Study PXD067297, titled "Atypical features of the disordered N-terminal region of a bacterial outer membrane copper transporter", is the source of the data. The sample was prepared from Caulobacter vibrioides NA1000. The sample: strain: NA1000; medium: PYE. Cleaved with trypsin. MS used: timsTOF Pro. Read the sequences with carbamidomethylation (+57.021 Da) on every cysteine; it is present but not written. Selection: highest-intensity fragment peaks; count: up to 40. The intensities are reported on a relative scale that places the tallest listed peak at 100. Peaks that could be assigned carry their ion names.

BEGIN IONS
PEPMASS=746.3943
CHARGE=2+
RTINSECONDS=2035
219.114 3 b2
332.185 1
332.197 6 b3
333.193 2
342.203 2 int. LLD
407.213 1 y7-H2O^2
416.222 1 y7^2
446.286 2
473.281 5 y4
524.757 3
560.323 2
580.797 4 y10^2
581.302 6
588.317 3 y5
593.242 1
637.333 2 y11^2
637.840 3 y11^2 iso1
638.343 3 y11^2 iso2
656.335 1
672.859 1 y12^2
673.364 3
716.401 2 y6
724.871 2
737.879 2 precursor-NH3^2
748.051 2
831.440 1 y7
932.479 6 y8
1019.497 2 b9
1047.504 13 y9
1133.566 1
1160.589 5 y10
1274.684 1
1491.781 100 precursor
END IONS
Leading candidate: FALLDTDKDGQLR, 0.99
Mods: none; Monoisotopic mass: 1490.7729 Da; Bonds covered: 9 of 12; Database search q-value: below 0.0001; Species: Caulobacter vibrioides; Measured neutral mass: 1490.774 Da; Stretches of unproven order: G10-R13